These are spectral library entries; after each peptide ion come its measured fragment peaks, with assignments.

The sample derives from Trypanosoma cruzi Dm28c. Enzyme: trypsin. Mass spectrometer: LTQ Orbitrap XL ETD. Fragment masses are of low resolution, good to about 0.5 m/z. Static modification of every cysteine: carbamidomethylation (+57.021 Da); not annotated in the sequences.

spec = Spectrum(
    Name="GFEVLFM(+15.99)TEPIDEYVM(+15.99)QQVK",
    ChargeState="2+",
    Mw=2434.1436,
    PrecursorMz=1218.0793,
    Mz=[529.3, 535.4, 564.3, 583.3, 609.3, 634.3, 648.4, 649.4, 665.4, 688.5, 693.4, 711.2, 748.4, 758.3, 764.4, 776.5, 795.2, 798.8, 804.4, 807.0, 822.5, 823.4, 840.5, 843.4, 847.4, 877.4, 881.5, 911.5, 912.4, 923.5, 928.5, 940.4, 943.3, 955.9, 982.8, 984.5, 988.3, 989.4, 1006.5, 1040.5, 1041.6, 1043.6, 1044.7, 1045.7, 1052.4, 1053.7, 1055.4, 1059.2, 1070.5, 1071.6, 1082.6, 1091.3, 1109.5, 1121.6, 1123.9, 1126.4, 1132.2, 1138.5, 1147.8, 1153.5, 1155.5, 1156.6, 1170.0, 1178.5, 1186.3, 1187.1, 1188.1, 1189.8, 1281.9, 1301.7, 1327.7, 1348.4, 1365.6, 1366.6, 1367.7, 1369.5, 1379.6, 1396.7, 1406.2, 1460.8, 1476.7, 1494.6, 1495.7, 1496.6, 1507.6, 1551.6, 1553.1, 1554.4, 1561.9, 1595.7, 1596.7, 1597.6, 1610.9, 1678.7, 1688.9, 1725.9, 1742.8, 1743.7, 1889.8, 1890.7],
    int=[4, 5, 4, 5, 4, 4, 4, 4, 4, 4, 6, 5, 4, 4, 7, 4, 4, 5, 4, 4, 7, 4, 4, 4, 9, 4, 7, 8, 6, 6, 5, 5, 5, 4, 5, 4, 7, 4, 6, 10, 5, 5, 5, 6, 11, 5, 4, 7, 10, 9, 5, 8, 5, 4, 5, 6, 4, 5, 8, 4, 16, 12, 5, 4, 4, 12, 5, 4, 5, 12, 6, 9, 100, 76, 21, 8, 5, 7, 4, 4, 4, 18, 15, 4, 4, 5, 4, 4, 4, 12, 21, 10, 9, 4, 5, 4, 20, 7, 8, 9],
    label=["", "", "", "", "", "", "", "", "", "", "b(6)", "", "y(6)", "", "", "", "", "", "", "", "b(7)-H2O", "b(7)-H2O isotope", "b(7)", "", "", "", "", "y(7)", "", "b(8)-H2O", "", "", "", "", "", "", "", "", "", "y(8)", "y(8) isotope", "", "", "", "b(9)-H2O", "", "", "", "b(9)", "", "", "", "", "", "", "", "", "y(9)-NH3", "", "", "y(9)", "y(9) isotope", "", "", "", "", "", "", "", "", "", "", "y(11)", "y(11) isotope", "", "", "", "", "", "", "y(12)-H2O", "y(12)", "y(12) isotope", "", "", "", "", "", "", "y(13)", "", "", "", "", "", "", "y(14)", "y(14) isotope", "y(15)", "y(15) isotope"]
)
Confidence: very strong, 99%

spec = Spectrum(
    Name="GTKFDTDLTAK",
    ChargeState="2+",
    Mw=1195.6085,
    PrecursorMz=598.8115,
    Mz=[208.1, 218.2, 226.1, 251.2, 269.2, 287.2, 319.2, 355.2, 372.3, 377.2, 390.4, 398.4, 414.4, 415.4, 416.3, 417.4, 432.3, 433.4, 434.3, 435.4, 468.4, 471.3, 491.0, 492.5, 502.4, 505.3, 510.7, 511.4, 512.4, 517.5, 519.9, 521.2, 524.5, 525.8, 531.3, 533.0, 538.5, 541.5, 545.7, 547.4, 548.4, 549.3, 550.5, 552.2, 553.4, 557.1, 559.4, 560.4, 561.6, 563.5, 565.7, 566.6, 567.3, 568.1, 569.6, 570.4, 572.1, 572.8, 605.4, 616.6, 630.6, 648.5, 649.4, 673.5, 674.2, 689.8, 710.3, 711.4, 716.5, 717.5, 719.7, 729.5, 730.5, 745.5, 747.4, 753.5, 759.5, 763.3, 764.4, 765.3, 766.3, 780.1, 786.8, 860.6, 878.4, 892.6, 893.5, 894.4, 910.5, 911.5, 912.4, 961.5, 979.5, 981.5, 1032.6, 1038.6, 1039.6, 1050.5, 1051.4, 1069.7],
    int=[3, 3, 3, 2, 7, 3, 5, 2, 3, 2, 2, 4, 6, 2, 10, 2, 25, 6, 16, 3, 2, 2, 4, 2, 2, 3, 6, 13, 5, 2, 62, 4, 3, 3, 4, 2, 2, 2, 2, 5, 2, 9, 3, 2, 3, 2, 24, 4, 4, 9, 2, 4, 2, 9, 2, 11, 21, 4, 2, 2, 3, 22, 6, 20, 3, 2, 13, 2, 47, 7, 3, 3, 2, 4, 6, 3, 3, 77, 28, 18, 8, 2, 2, 3, 4, 10, 4, 2, 100, 46, 4, 4, 5, 2, 2, 5, 3, 5, 4, 2],
    label=["", "y(2)", "", "", "b(3)-H2O", "b(3)", "y(3)", "", "", "", "", "", "", "", "b(4)-H2O", "b(4)-H2O isotope", "y(4)", "y(4) isotope", "b(4)", "b(4) isotope", "", "", "", "", "", "", "", "", "", "", "y(9) 2+", "", "", "", "b(5)-H2O", "", "", "", "", "y(5)", "y(5) isotope", "b(5)", "b(5) isotope", "", "", "", "", "", "", "", "", "", "", "", "", "y(10) 2+", "", "", "", "", "", "y(6)", "y(6) isotope", "", "", "", "", "", "", "", "", "", "", "y(7)-H2O", "b(7)-H2O", "", "", "y(7)", "y(7) isotope", "", "", "", "", "", "b(8)", "", "", "", "y(8)", "y(8) isotope", "", "b(9)-H2O", "b(9)", "", "b(10)-H2O", "y(9)", "y(9) isotope", "b(10)", "b(10) isotope", ""]
)
Confidence: very strong, 99%

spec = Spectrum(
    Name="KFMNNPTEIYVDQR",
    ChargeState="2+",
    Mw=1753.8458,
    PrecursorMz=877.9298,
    Mz=[276.2, 286.3, 303.2, 304.1, 329.3, 344.1, 372.3, 389.3, 390.3, 418.3, 427.4, 441.2, 459.3, 460.3, 486.2, 487.4, 504.4, 505.4, 517.4, 521.3, 540.2, 556.3, 557.3, 573.3, 574.4, 584.3, 585.3, 586.4, 590.3, 600.3, 601.3, 602.3, 603.3, 618.3, 619.4, 635.3, 680.4, 681.4, 714.3, 715.4, 732.5, 772.4, 793.5, 794.5, 795.4, 800.3, 805.1, 806.2, 814.2, 825.5, 834.4, 842.4, 843.4, 922.5, 923.5, 928.6, 944.5, 945.5, 947.5, 949.4, 962.4, 963.5, 1023.5, 1024.5, 1025.6, 1058.5, 1075.4, 1076.5, 1077.5, 1102.6, 1103.5, 1120.6, 1121.5, 1122.5, 1217.5, 1234.6, 1235.7, 1236.6, 1238.5, 1239.5, 1320.7, 1331.7, 1337.6, 1338.6, 1339.6, 1348.6, 1349.7, 1350.7, 1359.6, 1435.6, 1436.6, 1452.7, 1453.6, 1454.7, 1455.6, 1479.6, 1480.8, 1481.7, 1626.8, 1627.7],
    int=[3, 5, 37, 7, 2, 6, 11, 4, 3, 6, 2, 5, 2, 2, 17, 3, 6, 3, 5, 4, 5, 5, 5, 5, 3, 2, 15, 2, 3, 5, 10, 5, 2, 24, 9, 8, 35, 9, 3, 2, 3, 2, 27, 8, 4, 4, 2, 2, 7, 2, 2, 9, 5, 10, 7, 3, 3, 3, 3, 2, 12, 6, 8, 7, 4, 3, 16, 8, 3, 7, 6, 100, 63, 15, 2, 15, 10, 4, 6, 4, 2, 2, 5, 5, 2, 16, 9, 5, 3, 6, 3, 46, 26, 16, 2, 11, 9, 4, 3, 3],
    label=["b(2)", "", "y(2)", "", "", "", "", "b(3)-H2O", "", "y(3)", "", "", "", "", "", "", "b(4)-NH3", "", "y(4)", "b(4)", "", "", "", "", "", "", "", "", "", "", "", "", "", "", "", "b(5)", "y(5)", "y(5) isotope", "b(6)-H2O", "", "", "", "y(6)", "y(6) isotope", "", "", "", "", "", "", "", "", "", "y(7)", "y(7) isotope", "", "b(8)-H2O", "", "", "", "b(8)", "b(8) isotope", "y(8)", "", "", "b(9)-NH3", "b(9)", "b(9) isotope", "", "y(9)-H2O", "", "y(9)", "y(9) isotope", "", "y(10)-NH3", "y(10)", "y(10) isotope", "", "b(10)", "b(10) isotope", "b(11)-NH3", "", "b(11)", "b(11) isotope", "", "y(11)", "y(11) isotope", "", "", "b(12)-NH3", "b(12)-NH3 isotope", "b(12)", "b(12) isotope", "", "", "y(12)", "y(12) isotope", "", "y(13)", "y(13) isotope"]
)
Confidence: very strong, 99%

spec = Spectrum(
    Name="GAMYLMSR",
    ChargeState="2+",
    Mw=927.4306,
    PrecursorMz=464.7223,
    Mz=[158.1, 159.1, 175.1, 176.1, 191.1, 197.2, 215.1, 223.1, 240.1, 241.0, 255.1, 259.1, 260.1, 262.2, 266.1, 267.2, 268.2, 269.2, 277.1, 282.1, 283.2, 286.1, 292.1, 293.2, 294.1, 295.1, 296.1, 299.2, 300.2, 302.2, 309.1, 310.1, 311.1, 312.2, 313.2, 326.1, 327.1, 328.1, 329.2, 330.1, 331.1, 334.3, 343.2, 344.1, 345.1, 347.1, 351.2, 352.2, 353.1, 354.1, 359.3, 360.2, 361.1, 370.1, 371.2, 372.3, 377.1, 378.2, 379.3, 383.3, 386.4, 387.4, 388.3, 389.1, 393.2, 394.2, 395.2, 400.8, 402.2, 403.2, 405.2, 406.1, 418.2, 419.2, 420.2, 421.2, 423.2, 428.1, 429.1, 430.2, 431.3, 432.4, 434.3, 435.1, 436.2, 437.3, 489.7, 506.3, 508.4, 536.3, 554.5, 588.7, 589.8, 638.5, 647.0, 651.5, 667.3, 669.4, 670.5, 800.5],
    int=[5, 5, 5, 5, 4, 5, 12, 5, 5, 6, 6, 6, 10, 12, 5, 7, 8, 5, 7, 5, 5, 5, 8, 11, 4, 7, 5, 5, 6, 5, 14, 43, 64, 10, 8, 5, 10, 13, 8, 7, 13, 4, 8, 16, 21, 15, 6, 7, 6, 5, 5, 5, 5, 6, 5, 10, 5, 16, 7, 9, 5, 14, 10, 10, 55, 6, 13, 100, 5, 5, 7, 5, 13, 19, 14, 10, 22, 11, 17, 11, 6, 6, 7, 6, 19, 12, 6, 73, 10, 34, 5, 15, 17, 5, 5, 5, 15, 71, 5, 13],
    label=["", "", "y(1)", "", "", "", "", "", "", "", "", "", "b(3)", "y(2)", "", "", "", "", "", "", "", "", "", "", "", "", "", "", "", "", "", "", "", "", "", "", "", "", "", "", "", "", "", "", "", "", "", "", "", "", "", "", "", "", "", "", "", "", "", "", "", "", "", "", "y(3)", "y(3) isotope", "a(4)", "y(6) 2+", "", "", "b(4)-H2O", "", "", "", "", "", "b(4)", "", "", "", "", "", "", "", "y(7) 2+", "", "", "y(4)", "", "b(5)", "", "", "", "", "", "y(5)-H2O", "b(6)", "y(5)", "y(5) isotope", "y(6)"]
)
Confidence: very strong, 99%